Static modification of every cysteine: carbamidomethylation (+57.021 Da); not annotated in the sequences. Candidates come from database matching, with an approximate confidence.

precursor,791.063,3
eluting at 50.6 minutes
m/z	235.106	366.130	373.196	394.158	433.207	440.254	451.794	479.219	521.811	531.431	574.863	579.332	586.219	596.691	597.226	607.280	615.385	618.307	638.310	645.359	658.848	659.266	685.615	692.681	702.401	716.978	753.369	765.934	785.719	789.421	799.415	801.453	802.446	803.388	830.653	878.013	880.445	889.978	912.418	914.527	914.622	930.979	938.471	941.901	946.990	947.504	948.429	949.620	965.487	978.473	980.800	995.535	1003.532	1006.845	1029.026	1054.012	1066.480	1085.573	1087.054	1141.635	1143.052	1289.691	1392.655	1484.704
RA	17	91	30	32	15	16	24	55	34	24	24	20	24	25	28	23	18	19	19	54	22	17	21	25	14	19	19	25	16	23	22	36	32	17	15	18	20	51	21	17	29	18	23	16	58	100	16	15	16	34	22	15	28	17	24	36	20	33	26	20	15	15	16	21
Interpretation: SDYLNTFELMDKLGENLQLK
Match probability: 90%
Could also be: -
Elemental formula: C105H167N25O35S | Share of listed intensity explained: 27% | Bond coverage: 8 of 19 | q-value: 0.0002 | From protein: Cytosolic NADP-isocitrate dehydrongenase (Q307G4) | Residues: 70-89 | Neutral mass: 2370.167 Da
Ions assigned: 366.130 -> b3 | 479.219 -> b4 | 521.811 -> y9^2 | 579.332 -> y10^2 | 615.385 -> y5 | 801.453 -> y7 | 889.978 -> y15^2 | 914.527 -> y8 | 938.471 -> y16-17^2 | 946.990 -> y16^2 | 1003.532 -> y17^2 | 1066.480 -> b9-17

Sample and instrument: Species: Ovis aries. Digestion was done with trypsin. Which instrument? timsTOF Pro.